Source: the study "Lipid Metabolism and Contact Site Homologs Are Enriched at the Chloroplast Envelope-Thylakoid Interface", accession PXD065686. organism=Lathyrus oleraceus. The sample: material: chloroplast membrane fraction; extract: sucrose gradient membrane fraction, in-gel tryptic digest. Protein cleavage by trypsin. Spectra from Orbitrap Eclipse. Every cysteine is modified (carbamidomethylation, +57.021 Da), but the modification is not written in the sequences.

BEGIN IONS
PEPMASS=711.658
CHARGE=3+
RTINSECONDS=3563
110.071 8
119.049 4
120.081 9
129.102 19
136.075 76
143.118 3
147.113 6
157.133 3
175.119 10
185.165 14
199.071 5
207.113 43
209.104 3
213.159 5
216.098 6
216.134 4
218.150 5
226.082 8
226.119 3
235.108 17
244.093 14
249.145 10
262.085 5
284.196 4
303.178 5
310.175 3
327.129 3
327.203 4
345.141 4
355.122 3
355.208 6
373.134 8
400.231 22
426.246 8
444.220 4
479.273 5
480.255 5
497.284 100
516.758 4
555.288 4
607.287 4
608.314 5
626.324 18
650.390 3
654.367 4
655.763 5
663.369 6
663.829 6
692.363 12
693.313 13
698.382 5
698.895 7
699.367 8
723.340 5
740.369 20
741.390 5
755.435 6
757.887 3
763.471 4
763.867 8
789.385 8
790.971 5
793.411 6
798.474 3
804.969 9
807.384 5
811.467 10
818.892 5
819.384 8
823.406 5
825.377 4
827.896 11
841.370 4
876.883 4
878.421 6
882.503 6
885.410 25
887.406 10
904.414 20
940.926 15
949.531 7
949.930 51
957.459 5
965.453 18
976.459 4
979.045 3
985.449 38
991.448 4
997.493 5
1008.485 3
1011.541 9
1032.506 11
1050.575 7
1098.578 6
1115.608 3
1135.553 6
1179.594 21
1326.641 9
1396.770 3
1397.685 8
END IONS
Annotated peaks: [(147.11, "y1"), (218.15, "y2"), (355.21, "y3"), (426.25, "y4"), (555.29, "y5"), (626.32, "y6"), (789.39, "y7"), (904.41, "y8"), (1032.51, "y9"), (516.76, "y9^2"), (1326.64, "y11"), (663.83, "y11^2"), (1397.69, "y12"), (763.87, "y13^2"), (827.90, "y14^2"), (885.41, "y15^2"), (949.93, "y16^2"), (985.45, "y17^2"), (235.11, "b2"), (129.10, "y1-18"), (608.31, "y6-18"), (818.89, "y14-18^2"), (819.38, "y14-17^2"), (940.93, "y16-18^2"), (207.11, "a2"), (209.10, "internal AH"), (216.10, "internal DQ-28"), (244.09, "internal DQ"), (355.12, "internal EDQ-18"), (373.13, "internal EDQ"), (110.07, "H immonium"), (120.08, "F immonium"), (136.08, "Y immonium")]
Plausible peptides:
1) YAEDQEAFFKDYAEAHAK | confident
PTMs: none
Molecular formula: C97H133N23O32
Calculated mass: 2131.9487 Da
Matched intensity: 48%
Cleavages seen: 16 of 17
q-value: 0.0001
Precursor neutral mass: 2131.952 Da
Order taken from the database: none